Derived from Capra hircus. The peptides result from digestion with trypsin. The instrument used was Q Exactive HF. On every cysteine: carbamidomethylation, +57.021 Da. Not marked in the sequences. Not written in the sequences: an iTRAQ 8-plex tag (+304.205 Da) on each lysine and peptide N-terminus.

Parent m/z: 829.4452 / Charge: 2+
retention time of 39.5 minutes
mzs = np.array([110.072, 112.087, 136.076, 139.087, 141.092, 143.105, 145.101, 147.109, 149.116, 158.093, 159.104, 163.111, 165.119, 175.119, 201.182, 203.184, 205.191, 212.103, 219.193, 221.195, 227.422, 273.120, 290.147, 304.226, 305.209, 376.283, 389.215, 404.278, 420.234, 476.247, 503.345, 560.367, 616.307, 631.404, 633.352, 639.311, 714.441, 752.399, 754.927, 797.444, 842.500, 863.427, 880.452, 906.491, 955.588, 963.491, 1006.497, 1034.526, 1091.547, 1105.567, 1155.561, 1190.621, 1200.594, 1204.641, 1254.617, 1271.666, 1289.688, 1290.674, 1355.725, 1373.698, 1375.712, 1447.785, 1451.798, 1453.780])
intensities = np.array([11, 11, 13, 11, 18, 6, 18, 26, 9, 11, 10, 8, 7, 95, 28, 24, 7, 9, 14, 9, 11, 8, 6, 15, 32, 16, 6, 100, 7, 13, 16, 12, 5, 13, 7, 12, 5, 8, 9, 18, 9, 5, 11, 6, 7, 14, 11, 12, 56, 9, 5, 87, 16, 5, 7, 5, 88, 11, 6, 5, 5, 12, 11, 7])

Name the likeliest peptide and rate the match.
- VVGAM[Oxidation]QLYSVDR, probability 99%

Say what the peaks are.
175.119 -> y1, 290.147 -> y2, 389.215 -> y3, 476.247 -> y4, 639.311 -> y5, 752.399 -> y6, 880.452 -> y7, 1155.561 -> y10, 1254.617 -> y11, 404.278 -> b1, 503.345 -> b2, 560.367 -> b3, 631.404 -> b4, 906.491 -> b6, 158.093 -> y1-NH3, 273.120 -> y2-NH3, 863.427 -> y7-NH3, 963.491 -> y8-CH4SO, 1034.526 -> y9-CH4SO, 1091.547 -> y10-CH4SO, 1190.621 -> y11-CH4SO, 714.441 -> b5-CH4SO, 842.500 -> b6-CH4SO, 955.588 -> b7-CH4SO, 376.283 -> a1, 797.444 -> p-CH4SO++, 112.087 -> imm(R-NH3), 136.076 -> imm(Y)

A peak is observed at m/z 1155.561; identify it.
m/z 1155.561 is labelled y10, which refers to the last 10 residues (GAMQLYSVDR), charge 1+.

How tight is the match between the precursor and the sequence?
m/z (calc) = 829.4479; error = -3.2 ppm.

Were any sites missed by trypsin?
None.

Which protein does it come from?
Clathrin heavy chain (CLTC, A0A452G538), residues 177 to 188; the same sequence is also encoded elsewhere (other genes: 4).